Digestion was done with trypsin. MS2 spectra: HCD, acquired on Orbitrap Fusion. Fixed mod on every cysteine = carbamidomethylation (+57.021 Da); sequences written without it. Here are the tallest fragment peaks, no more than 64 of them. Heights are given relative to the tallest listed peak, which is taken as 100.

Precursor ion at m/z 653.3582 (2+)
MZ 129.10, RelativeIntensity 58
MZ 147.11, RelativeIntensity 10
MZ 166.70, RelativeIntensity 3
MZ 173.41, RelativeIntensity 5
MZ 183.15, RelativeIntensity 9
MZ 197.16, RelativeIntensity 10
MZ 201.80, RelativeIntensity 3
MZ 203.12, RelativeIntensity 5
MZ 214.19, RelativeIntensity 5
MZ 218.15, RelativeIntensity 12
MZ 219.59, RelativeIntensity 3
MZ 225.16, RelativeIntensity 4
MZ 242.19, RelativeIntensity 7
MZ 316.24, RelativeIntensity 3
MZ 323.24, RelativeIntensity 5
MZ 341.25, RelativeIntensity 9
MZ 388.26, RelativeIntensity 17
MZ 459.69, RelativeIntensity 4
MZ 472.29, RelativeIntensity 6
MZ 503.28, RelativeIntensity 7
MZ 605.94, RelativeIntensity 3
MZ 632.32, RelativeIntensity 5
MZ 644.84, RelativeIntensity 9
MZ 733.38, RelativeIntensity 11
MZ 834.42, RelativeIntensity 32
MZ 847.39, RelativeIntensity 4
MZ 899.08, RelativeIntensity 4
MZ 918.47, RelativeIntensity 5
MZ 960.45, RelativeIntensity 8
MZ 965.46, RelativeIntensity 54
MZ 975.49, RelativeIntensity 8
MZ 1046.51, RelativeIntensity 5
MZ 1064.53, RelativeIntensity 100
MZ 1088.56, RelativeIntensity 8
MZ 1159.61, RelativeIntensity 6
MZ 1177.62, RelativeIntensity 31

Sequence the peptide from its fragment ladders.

Precursor record: m/z 653.3582 | charge 2+ | neutral mass 1304.702 Da.

The y ions, taken from the C-terminus, build up from water plus a proton (19.018):
y1 147.11: +128.09 = K
y2 218.15: +71.04 = A
y4 388.26: +170.11 = a gap that may be A + V, or G + L/I (this step gives no order)
y5 503.28: +115.02 = D
y6 632.32: +129.04 = E
y7 733.38: +101.06 = T
y8 834.42: +101.04 = T
y9 965.46: +131.04 = M
y10 1064.53: +99.07 = V
y11 1177.62: +113.09 = L/I
What is left from the last y ion to MH+: 128.09 = K

The b ions, taken from the N-terminus, build up from a proton (1.007):
b2 242.19: +241.18 = a gap that may be K + L/I (this step gives no order)
b3 341.25: +99.06 = V
b4 472.29: +131.04 = M
b? 918.47: +446.18 = a gap, left open
b? 975.49: +57.02 = G
b? 1088.56: +113.07 = L/I
b? 1159.61: +71.05 = A
Spacing between the final b ion and MH+ minus water: 128.09 = K

KIVMTTEDGIAK matches; calculated mass 1304.701 Da. The masses do not tell L from I, so that choice is not read from the ladders.

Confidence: 0.99
Interpreted peaks: 147.11: y1 | 218.15: y2 | 388.26: y4 | 503.28: y5 | 632.32: y6 | 733.38: y7 | 834.42: y8 | 965.46: y9 | 1064.53: y10 | 1177.62: y11 | 242.19: b2 | 341.25: b3 | 472.29: b4 | 918.47: b8 | 975.49: b9 | 1088.56: b10 | 1159.61: b11 | 129.10: y1-H2O | 1046.51: y10-H2O | 225.16: b2-NH3 | 323.24: b3-H2O | 214.19: a2 | 644.84: prec-NH3^2+